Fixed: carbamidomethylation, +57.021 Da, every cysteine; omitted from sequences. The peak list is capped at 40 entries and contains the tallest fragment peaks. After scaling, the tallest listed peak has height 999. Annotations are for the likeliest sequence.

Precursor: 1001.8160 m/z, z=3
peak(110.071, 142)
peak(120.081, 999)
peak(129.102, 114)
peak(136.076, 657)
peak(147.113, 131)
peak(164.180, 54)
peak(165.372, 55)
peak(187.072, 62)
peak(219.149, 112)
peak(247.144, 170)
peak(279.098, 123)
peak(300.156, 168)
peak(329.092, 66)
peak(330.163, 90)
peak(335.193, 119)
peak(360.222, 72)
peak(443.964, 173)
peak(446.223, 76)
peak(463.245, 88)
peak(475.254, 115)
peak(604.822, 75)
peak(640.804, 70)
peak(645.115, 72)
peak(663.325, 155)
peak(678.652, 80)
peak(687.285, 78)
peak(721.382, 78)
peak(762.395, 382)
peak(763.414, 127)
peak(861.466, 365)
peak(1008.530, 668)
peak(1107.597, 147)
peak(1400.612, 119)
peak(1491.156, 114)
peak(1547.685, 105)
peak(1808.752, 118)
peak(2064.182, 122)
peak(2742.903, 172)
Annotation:
147.11,y1
335.19,y3
463.25,y4
663.33,y6
762.40,y7
861.47,y8
1008.53,y9
1107.60,y10
330.16,b3
1400.61,b13
1547.69,b14
129.10,y1-H2O
446.22,y4-NH3
187.07,DA internal
219.15,VF-CO internal
247.14,VF internal
279.10,YD internal
300.16,VAE internal
110.07,Imm-H
120.08,Imm-F
136.08,Imm-Y
Peptide call: LTDLEAHPESYSGFYDAVFVVAEQSTK
Confidence in the match: highly likely, 90%
Formula: C136H199N31O46 | Calculated mass: 3002.4185 Da | Mass error: +2.5 ppm | Cleavages seen: 11 of 26 | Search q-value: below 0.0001 | From protein: Uncharacterized protein (TPHV1_310012, A0A0B7GV42) | Observed mass: 3002.426 Da

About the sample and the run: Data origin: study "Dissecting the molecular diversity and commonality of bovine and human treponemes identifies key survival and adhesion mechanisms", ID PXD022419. Experimental condition: material: cell pellet. Enzymatic digestion was performed using trypsin. Recorded on Q Exactive.